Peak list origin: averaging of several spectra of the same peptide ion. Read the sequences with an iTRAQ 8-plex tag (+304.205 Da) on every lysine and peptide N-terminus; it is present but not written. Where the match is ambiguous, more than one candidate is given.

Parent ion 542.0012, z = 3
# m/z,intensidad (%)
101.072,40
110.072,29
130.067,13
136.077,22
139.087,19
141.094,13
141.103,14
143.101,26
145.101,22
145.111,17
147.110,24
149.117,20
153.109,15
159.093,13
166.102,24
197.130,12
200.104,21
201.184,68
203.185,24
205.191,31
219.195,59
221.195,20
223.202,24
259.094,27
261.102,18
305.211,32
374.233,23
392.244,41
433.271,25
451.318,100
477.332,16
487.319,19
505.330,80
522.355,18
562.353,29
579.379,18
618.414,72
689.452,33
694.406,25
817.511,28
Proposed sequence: SLLAQLDQK
Posterior probability: 0.99
PTMs: only the fixed ones
Matched intensity: 45%
Bond coverage: 8 of 8
Source protein: Putative N-acetylmannosamine-6-phosphate 2-epimerase (nanE, P0A761)
Protein positions: 2-10
Order not fixed by the main ion series: none
Identified fragments: 451.318 -> y1; 505.330 -> b2; 618.414 -> b3; 392.244 -> b1; 101.072 -> Q immonium; 689.452 -> b4; 305.211 -> intact tag; 562.353 -> y2-NH3; 817.511 -> b5; 694.406 -> y3; 487.319 -> b2-H2O; 579.379 -> y2; 477.332 -> a2

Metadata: Sample source (organism): Escherichia coli. Fragmentation type: HCD.